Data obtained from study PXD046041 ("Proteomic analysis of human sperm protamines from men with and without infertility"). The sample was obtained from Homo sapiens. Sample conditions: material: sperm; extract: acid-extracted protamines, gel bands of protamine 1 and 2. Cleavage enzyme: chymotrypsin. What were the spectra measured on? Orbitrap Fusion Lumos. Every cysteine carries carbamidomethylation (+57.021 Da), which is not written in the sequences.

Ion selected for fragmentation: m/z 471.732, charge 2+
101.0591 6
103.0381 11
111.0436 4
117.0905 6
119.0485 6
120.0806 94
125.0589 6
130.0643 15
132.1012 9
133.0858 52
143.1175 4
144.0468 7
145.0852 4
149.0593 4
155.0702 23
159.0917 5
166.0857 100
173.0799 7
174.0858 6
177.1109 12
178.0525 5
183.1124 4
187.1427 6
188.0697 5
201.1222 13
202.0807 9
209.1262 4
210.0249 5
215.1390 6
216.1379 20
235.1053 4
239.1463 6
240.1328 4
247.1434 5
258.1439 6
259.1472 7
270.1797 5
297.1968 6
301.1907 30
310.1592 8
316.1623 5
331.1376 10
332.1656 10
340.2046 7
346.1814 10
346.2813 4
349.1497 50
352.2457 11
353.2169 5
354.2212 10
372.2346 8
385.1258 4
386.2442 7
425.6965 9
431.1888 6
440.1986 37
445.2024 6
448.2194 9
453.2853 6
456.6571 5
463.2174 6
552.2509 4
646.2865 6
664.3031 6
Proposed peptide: NSFVTDIF [secure, 98%]
Mods: none
Chemical formula: C44H63N9O14
Calculated monoisotopic mass: 941.4494 Da
Matched intensity: 39%
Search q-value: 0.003
Taxon: Homo sapiens
Termini: one end was not made by the enzyme
Interpreted peaks:
F immonium 120.08
y1 166.09
a2 174.09
b2 202.08
b3-H2O 331.14
b3 349.15
b4-NH3 431.19
b4 448.22
p-NH3++ 463.22
b6-H2O 646.29
b6 664.30